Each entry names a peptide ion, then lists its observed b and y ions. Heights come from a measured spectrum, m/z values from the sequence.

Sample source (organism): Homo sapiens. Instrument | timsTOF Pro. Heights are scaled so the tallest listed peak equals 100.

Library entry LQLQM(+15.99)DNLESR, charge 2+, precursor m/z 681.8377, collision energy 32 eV
> 242.150 98 b2
> 355.234 100 b3
> 483.293 78 b4
> 745.355 29 b6
> 880.383 69 y7
> 1008.441 55 y8
> 1101.525 88 b9
> 1121.526 33 y9

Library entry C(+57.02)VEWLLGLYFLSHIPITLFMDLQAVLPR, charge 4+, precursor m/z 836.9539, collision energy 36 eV
> 260.106 61 b2
> 272.172 59 y2
> 385.256 100 y3
> 389.149 68 b3
> 484.324 75 y4
> 555.361 44 y5
> 575.228 59 b4
> 683.420 33 y6
> 688.312 42 b5
> 702.389 19 y12(2+)
> 796.504 47 y7
> 801.396 50 b6
> 858.418 63 b7
> 911.531 59 y8
> 971.502 52 b8
> 1042.571 41 y9
> 1302.724 8 y11

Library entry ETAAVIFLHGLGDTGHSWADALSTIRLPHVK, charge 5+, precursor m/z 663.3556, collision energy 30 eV
> 231.098 46 b2
> 373.172 63 b4
> 525.825 56 y9(2+)
> 617.885 58 y11(2+)
> 710.917 55 y13(2+)
> 732.393 100 b7
> 749.478 41 y6
> 803.957 76 y14(2+)
> 847.473 61 y15(2+)
> 916.002 58 y16(2+)
> 1040.000 51 b20(2+)
> 1050.642 31 y9

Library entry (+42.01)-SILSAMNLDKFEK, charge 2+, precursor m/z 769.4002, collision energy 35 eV
> 243.134 100 b2
> 356.218 65 b3
> 423.224 38 y3
> 443.250 54 b4
> 514.287 54 b5
> 1095.550 15 y9
> 1182.582 47 y10
> 1408.750 28 y12

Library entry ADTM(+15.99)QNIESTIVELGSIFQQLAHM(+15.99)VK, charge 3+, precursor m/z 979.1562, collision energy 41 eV
> 246.181 48 y2
> 288.119 41 b3
> 393.217 50 y3
> 435.154 55 b4
> 530.276 40 y4
> 563.213 29 b5
> 601.313 21 y5
> 677.256 69 b6
> 687.864 62 y12(2+)
> 714.397 37 y6
> 744.406 59 y13(2+)
> 790.340 100 b7
> 808.927 45 y14(2+)
> 842.455 27 y7
> 858.461 25 y15(2+)
> 915.003 39 y16(2+)
> 919.383 47 b8
> 965.527 38 y17(2+)
> 970.514 17 y8
> 1009.043 37 y18(2+)
> 1073.564 22 y19(2+)
> 1117.582 33 y9
> 1130.106 36 y20(2+)
> 1187.128 29 y21(2+)
> 1251.157 29 y22(2+)
> 1317.698 37 y11

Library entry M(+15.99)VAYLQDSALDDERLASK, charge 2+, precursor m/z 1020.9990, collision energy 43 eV
> 481.212 78 b4
> 574.367 100 y5
> 703.410 54 y6
> 722.354 58 b6
> 818.437 41 y7
> 1046.548 33 y9

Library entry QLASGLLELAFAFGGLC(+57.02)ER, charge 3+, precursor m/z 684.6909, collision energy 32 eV
> 313.187 22 b3
> 419.697 51 y7(2+)
> 457.241 19 b5
> 464.192 31 y3
> 528.750 59 y9(2+)
> 564.269 96 y10(2+)
> 570.325 51 b6
> 577.276 45 y4
> 620.811 44 y11(2+)
> 634.298 63 y5
> 683.409 69 b7
> 691.319 83 y6
> 812.451 69 b8
> 838.388 100 y7
> 909.425 26 y8
> 925.535 38 b9
> 996.572 55 b10
> 1056.493 45 y9
> 1127.530 38 y10
> 1143.641 29 b11

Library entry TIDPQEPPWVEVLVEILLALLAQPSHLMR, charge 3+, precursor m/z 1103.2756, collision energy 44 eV
> 330.166 86 b3
> 555.277 58 b5
> 684.320 79 b6
> 740.387 29 y6
> 868.446 76 y7
> 939.483 100 y8
> 959.071 91 y17(2+)
> 1052.567 9 y9
> 1312.753 55 y23(2+)

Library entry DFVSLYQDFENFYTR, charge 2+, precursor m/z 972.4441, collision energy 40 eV
> 263.103 56 b2
> 362.171 35 b3
> 439.230 39 y3
> 449.203 100 b4
> 562.287 31 b5
> 586.298 44 y4
> 700.341 31 y5
> 725.350 52 b6
> 829.384 38 y6
> 976.452 55 y7
> 1091.479 30 y8
> 1219.538 37 y9
> 1382.601 34 y10

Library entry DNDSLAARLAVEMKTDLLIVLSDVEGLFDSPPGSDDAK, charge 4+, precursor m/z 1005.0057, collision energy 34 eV
> 393.685 100 y8(2+)
> 448.204 56 y4
> 535.236 61 y5
> 653.302 59 y13(2+)
> 689.310 59 y7
> 786.363 67 y8
> 865.923 73 b16(2+)
> 873.395 33 y9
> 922.465 51 b17(2+)
> 1085.083 46 b20(2+)
> 1356.710 28 b25(2+)

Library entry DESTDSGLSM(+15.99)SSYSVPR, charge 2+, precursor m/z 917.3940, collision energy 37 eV
> 245.077 100 b2
> 272.172 52 y2
> 332.109 56 b3
> 458.272 31 y4
> 548.183 9 b5
> 621.336 34 y5
> 692.237 26 b7
> 708.367 31 y6
> 795.400 12 y7
> 805.321 38 b8
> 892.353 23 b9
> 942.435 26 y8
> 1029.467 46 y9
> 1142.551 5 y10
> 1199.573 24 y11
> 1286.604 16 y12

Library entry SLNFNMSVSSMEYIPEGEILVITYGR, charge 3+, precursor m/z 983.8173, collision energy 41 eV
> 609.336 34 y5
> 673.869 100 y12(2+)
> 980.451 98 b9
> 985.501 95 y17(2+)
> 1120.636 62 y10